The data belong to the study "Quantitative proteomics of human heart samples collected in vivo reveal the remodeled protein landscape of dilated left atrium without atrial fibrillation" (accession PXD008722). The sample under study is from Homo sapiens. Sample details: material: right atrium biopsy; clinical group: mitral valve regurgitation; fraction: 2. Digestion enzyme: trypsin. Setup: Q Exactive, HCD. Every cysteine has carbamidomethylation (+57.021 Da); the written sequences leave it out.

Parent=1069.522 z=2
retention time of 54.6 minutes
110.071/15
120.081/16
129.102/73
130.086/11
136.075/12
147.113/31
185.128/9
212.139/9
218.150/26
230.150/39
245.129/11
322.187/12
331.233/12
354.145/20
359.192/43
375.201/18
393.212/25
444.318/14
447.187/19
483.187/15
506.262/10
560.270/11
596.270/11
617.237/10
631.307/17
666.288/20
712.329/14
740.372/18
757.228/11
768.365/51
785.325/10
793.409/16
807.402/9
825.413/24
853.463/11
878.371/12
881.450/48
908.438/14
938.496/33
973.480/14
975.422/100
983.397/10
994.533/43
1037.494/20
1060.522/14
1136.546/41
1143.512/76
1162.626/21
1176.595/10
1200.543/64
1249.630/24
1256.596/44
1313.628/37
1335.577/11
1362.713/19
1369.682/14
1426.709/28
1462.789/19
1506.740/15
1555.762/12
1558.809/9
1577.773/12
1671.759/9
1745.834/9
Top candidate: TKYW[Trp->Kynurenin]ELIYEDSM[Oxidation]DLIAK - strong, 90%
Chemical formula: C97H148N20O32S | Monoisotopic mass: 2137.0289 Da | Bond coverage: 12 of 16 | Source protein: Citrate synthase, mitochondrial (CS, O75390) | Protein positions: 192-208 | Organism: Homo sapiens | Order not shown by the fragments: T1-K2, Y8-E9, S11-D13
Peak labels:
y1-H2O: 129.102
y1-NH3: 130.086
Y immonium: 136.075
y1: 147.113
b2-H2O: 212.139
y2: 218.150
b2: 230.150
y3: 331.233
b3-H2O: 375.201
b3: 393.212
y4: 444.318
internal-YW[Trp->Kynurenin]E: 483.187
internal-YW[Trp->Kynurenin]EL: 596.270
b5: 712.329
y7: 793.409
b6-H2O: 807.402
b6: 825.413
y8: 908.438
b7: 938.496
y9-CH4SO: 973.480
prec-H2O^2+: 1060.522
y10-CH4SO: 1136.546
y10: 1200.543
y11-CH4SO: 1249.630
y11: 1313.628
y12-CH4SO: 1362.713
y12: 1426.709
y13: 1555.762
y14: 1745.834